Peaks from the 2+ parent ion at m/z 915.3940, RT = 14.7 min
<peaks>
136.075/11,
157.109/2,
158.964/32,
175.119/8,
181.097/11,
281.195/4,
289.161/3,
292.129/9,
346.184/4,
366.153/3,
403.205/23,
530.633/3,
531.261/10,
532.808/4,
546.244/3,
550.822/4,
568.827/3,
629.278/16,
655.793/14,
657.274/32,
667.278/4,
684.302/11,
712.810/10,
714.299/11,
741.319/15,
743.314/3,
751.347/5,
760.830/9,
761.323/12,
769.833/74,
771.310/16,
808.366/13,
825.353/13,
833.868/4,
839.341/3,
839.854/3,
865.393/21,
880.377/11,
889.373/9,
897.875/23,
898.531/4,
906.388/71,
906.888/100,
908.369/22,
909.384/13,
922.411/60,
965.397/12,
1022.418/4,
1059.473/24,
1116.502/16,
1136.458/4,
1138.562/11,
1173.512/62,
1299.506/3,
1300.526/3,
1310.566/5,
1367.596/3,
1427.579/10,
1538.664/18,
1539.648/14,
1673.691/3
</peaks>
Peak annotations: 175.119 = y1 +R | 289.161 = y3 +GG | 346.184 = y4 +G | 403.205 = y5 +G | 531.261 = y6 +Q | 751.347 = y8 +GY | 808.366 = y9 +G | 865.393 = y10 +G | 922.411 = y11 +G | 1059.473 = y12 +H | 1116.502 = y13 +G | 1173.512 = y14 +G | 1310.566 = y15 +H | 655.793 = y15++ | 1367.596 = y16 +G | 684.302 = y16++ | 712.810 = y17++ +G | 741.319 = y18++ +G | 1538.664 = y19 +G | 769.833 = y19++ | 833.868 = y20++ +Q | 292.129 = b2 +YQ | 657.274 = b7 | 714.299 = b8 +G | 771.310 = b9 +G | 908.369 = b10 +H | 965.397 = b11 +G | 1022.418 = b12 +G | 1136.458 = b14 +GG | 1299.506 = b15 +Y | 1427.579 = b16 +Q | 157.109 = y1-H2O | 761.323 = y19-NH3++ | 825.353 = y20-NH3++ | 629.278 = a7 | 880.377 = a10 | 906.388 = prec-H2O++ | 906.888 = prec-NH3++ | 136.075 = immonium Y
Rank 1: YQGGGGHGGHGGGGYQGGGGR
How sure: confident, 99%
Mods: none; Chemical formula: C74H104N30O26; Mass error: -0.2 ppm; Bond coverage: 19 of 20

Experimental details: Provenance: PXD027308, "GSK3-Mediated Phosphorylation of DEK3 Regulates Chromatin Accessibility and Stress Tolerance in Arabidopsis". The sample was obtained from Arabidopsis thaliana. Conditions of this sample: material: seedling nuclei; time: 10 days old; genotype: DEK3-GFP wild type; treatment: GFP immunoprecipitation; extract: anti-GFP pull-down of cross-linked nuclear extract. Peptides were generated by digestion with trypsin. The spectra come from Q Exactive, and fragmentation was by HCD.